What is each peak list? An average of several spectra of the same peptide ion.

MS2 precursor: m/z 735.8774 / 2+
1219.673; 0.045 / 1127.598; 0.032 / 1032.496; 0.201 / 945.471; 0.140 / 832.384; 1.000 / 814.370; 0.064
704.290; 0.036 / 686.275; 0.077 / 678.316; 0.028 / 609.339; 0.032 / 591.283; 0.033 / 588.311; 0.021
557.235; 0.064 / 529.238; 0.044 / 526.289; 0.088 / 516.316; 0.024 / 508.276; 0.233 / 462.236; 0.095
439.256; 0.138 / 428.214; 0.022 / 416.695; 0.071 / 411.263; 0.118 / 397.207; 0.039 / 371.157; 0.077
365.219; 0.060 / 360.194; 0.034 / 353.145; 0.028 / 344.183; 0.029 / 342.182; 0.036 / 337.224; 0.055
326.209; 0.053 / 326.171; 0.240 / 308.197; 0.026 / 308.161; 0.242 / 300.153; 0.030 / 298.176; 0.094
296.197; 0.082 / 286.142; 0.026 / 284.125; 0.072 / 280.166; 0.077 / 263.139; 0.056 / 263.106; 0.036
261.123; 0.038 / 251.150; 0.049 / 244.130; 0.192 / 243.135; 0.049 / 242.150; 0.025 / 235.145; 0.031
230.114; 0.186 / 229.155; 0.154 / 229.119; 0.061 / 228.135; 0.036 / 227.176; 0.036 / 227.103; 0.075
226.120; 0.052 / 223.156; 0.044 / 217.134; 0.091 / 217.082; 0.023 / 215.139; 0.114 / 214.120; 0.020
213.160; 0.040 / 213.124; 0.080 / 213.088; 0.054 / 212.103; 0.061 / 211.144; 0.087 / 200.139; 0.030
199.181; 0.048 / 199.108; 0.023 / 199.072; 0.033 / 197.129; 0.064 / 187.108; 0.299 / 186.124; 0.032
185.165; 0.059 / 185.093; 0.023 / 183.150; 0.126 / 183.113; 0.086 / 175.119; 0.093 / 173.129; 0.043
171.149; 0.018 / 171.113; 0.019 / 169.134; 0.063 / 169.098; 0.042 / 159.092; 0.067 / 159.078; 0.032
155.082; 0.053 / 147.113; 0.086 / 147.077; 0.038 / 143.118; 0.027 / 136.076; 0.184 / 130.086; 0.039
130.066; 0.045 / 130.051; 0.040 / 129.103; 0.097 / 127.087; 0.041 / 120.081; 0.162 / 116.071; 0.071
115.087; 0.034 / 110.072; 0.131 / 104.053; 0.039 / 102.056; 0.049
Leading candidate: E[Glu->pyro-Glu]TILSLPGSEWEK
Confidence: near certain
Chemical formula: C67H103N15O22
Monoisotopic mass: 1469.7402 Da
Bond coverage: 9 of 12
Organism: Escherichia coli
Explained peaks: y7 (832.384), b3-H2O (308.161), b3 (326.171), b5-H2O (508.276), y9 (1032.496), y8 (945.471), b4 (439.256), a4 (411.263), y1-H2O (129.103), y3 (462.236), a3 (298.176), b5 (526.289), y1 (147.113), internal PGSEWE (686.275), internal PGSE (371.157), y7^2 (416.695), imm(W) (159.092), y7-H2O (814.370), internal PGSEW (557.235), b2 (213.088), imm(E) (102.056), y1-NH3 (130.086), y4 (591.283), y5 (678.316), a2 (185.093)

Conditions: Source species: Escherichia coli. The data were collected using HCD fragmentation.